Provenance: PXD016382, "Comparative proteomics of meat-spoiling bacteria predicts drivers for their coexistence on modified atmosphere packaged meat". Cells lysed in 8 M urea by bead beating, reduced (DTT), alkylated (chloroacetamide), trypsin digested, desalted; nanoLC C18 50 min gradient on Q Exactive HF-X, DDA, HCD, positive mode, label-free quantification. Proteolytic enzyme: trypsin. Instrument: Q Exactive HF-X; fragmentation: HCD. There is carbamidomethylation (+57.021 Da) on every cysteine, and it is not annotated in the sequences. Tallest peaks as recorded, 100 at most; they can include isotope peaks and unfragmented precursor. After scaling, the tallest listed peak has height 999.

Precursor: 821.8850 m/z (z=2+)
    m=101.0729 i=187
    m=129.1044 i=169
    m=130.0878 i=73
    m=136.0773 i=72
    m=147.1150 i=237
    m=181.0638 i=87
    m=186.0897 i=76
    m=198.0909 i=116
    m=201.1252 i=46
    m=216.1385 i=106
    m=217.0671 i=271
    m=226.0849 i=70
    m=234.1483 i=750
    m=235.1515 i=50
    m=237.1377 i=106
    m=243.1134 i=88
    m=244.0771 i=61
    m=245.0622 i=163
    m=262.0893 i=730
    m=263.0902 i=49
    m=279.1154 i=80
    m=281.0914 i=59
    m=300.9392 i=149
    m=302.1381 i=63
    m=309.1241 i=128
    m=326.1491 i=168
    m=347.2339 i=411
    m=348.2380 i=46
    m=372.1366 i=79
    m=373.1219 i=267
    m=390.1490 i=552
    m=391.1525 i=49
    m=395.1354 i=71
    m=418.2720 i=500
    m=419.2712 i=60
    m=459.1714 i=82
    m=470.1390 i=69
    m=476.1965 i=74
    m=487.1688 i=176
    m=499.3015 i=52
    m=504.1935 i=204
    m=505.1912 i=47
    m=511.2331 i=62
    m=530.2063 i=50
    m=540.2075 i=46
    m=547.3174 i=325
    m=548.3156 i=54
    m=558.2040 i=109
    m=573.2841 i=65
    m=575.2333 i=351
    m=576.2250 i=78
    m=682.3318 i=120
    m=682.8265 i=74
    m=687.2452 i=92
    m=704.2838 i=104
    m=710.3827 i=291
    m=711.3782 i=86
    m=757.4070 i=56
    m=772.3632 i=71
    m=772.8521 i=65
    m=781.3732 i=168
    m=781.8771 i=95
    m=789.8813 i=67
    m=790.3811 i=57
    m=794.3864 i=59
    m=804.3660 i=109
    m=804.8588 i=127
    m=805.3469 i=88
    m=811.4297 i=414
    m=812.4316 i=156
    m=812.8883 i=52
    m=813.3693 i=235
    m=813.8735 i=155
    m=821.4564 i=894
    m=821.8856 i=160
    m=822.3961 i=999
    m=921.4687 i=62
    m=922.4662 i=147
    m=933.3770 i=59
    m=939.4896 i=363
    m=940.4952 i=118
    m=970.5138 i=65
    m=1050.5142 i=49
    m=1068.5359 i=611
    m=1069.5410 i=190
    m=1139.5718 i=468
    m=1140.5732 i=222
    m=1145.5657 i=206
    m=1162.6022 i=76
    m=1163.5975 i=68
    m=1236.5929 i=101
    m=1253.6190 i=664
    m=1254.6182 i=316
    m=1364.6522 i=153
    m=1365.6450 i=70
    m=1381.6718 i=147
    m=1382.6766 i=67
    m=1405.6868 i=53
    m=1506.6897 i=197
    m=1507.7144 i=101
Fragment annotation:
* 147.1150 = y1 +K
* 234.1483 = y2 +S
* 347.2339 = y3 +L
* 418.2720 = y4 +A
* 547.3174 = y5 +E
* 710.3827 = y6 +Y
* 811.4297 = y7 +T
* 939.4896 = y8 +Q
* 1068.5359 = y9 +E
* 1139.5718 = y10 +A
* 1253.6190 = y11 +N
* 1381.6718 = y12 +Q
* 262.0893 = b2 +M(+15.99)N
* 390.1490 = b3 +Q
* 504.1935 = b4 +N
* 575.2333 = b5 +A
* 704.2838 = b6 +E
* 933.3770 = b8 +QT
* 129.1044 = y1-H2O
* 130.0878 = y1-NH3
* 216.1385 = y2-H2O
* 922.4662 = y8-NH3
* 1050.5142 = y9-H2O
* 1236.5929 = y11-NH3
* 1364.6522 = y12-NH3
* 682.3318 = y12-H2O(2+)
* 198.0909 = b2-CH4SO
* 244.0771 = b2-H2O
* 245.0622 = b2-NH3
* 326.1491 = b3-CH4SO
* 372.1366 = b3-H2O
* 373.1219 = b3-NH3
* 487.1688 = b4-NH3
* 511.2331 = b5-CH4SO
* 558.2040 = b5-NH3
* 687.2452 = b6-NH3
* 476.1965 = a4
* 789.8813 = prec-CH4SO(2+)
* 813.3693 = prec-NH3(2+)
* 821.8856 = prec(2+)
* 186.0897 = int(NA)
* 201.1252 = int(LS)
* 243.1134 = int(NQ)
* 101.0729 = imm Q
* 136.0773 = imm Y
* 235.1515 = y2 isotope
* 263.0902 = b2 isotope
* 348.2380 = y3 isotope
* 391.1525 = b3 isotope
* 419.2712 = y4 isotope
* 548.3156 = y5 isotope
* 790.3811 = prec-CH4SO(2+) isotope
* 812.4316 = y7 isotope
* 813.8735 = prec-NH3(2+) isotope
* 940.4952 = y8 isotope
* 1069.5410 = y9 isotope
* 1140.5732 = y10 isotope
* 1254.6182 = y11 isotope
* 1365.6450 = y12-NH3 isotope
* 1382.6766 = y12 isotope
Ranking:
#1 M(+15.99)NQNAEQTYEALSK (confidence 99%)
Mods: oxidation on M1; Molecular formula: C67H107N19O27S; Calculated monoisotopic mass: 1641.7305 Da; Matched intensity: 69%; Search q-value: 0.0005; Organism: Brochothrix thermosphacta; Observed mass: 1641.755 Da